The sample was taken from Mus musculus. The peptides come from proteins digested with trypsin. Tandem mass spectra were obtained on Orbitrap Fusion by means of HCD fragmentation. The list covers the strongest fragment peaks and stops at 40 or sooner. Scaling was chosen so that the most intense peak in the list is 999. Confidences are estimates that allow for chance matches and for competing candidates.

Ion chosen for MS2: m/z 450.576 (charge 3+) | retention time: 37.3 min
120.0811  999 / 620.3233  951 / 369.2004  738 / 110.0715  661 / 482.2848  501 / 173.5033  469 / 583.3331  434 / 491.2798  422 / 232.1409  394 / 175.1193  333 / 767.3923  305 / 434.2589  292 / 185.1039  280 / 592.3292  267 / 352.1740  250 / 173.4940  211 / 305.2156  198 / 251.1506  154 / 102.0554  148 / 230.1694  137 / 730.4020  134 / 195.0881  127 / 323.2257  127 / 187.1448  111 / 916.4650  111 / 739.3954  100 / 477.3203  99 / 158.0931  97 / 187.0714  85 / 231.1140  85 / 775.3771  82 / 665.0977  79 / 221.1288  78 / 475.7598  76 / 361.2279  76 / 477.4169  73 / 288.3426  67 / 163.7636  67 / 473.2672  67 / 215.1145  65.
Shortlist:
1. (+304.21)-EGEFTLHGR | firm
Mods: a TMTpro tag on the N-terminus
Elemental formula: C53[13C]7H93N15[15N]2O18
Cleavages seen: 8 of 8
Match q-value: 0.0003
Source protein: Non-structural maintenance of chromosomes element 1 homolog (Nsmce1, Q9D720)
Protein's organism: Mus musculus
Measured neutral mass: 1348.706 Da
Order not fixed by the main ion series: none
Interpreted peaks: y1 at 175.1193; y2 at 232.1409; y3 at 369.2004; y3++ at 185.1039; y4 at 482.2848; y5 at 583.3331; y6 at 730.4020; y8 at 916.4650; b1 at 434.2589; b2 at 491.2798; b3 at 620.3233; b4 at 767.3923; y1-NH3 at 158.0931; y2-NH3 at 215.1145; y3-NH3 at 352.1740; b2-H2O at 473.2672; a3 at 592.3292; a4 at 739.3954; int. GE at 187.0714; int. HG at 195.0881; int. LH at 251.1506; E immonium at 102.0554; H immonium at 110.0715; F immonium at 120.0811; cleaved tag at 305.2156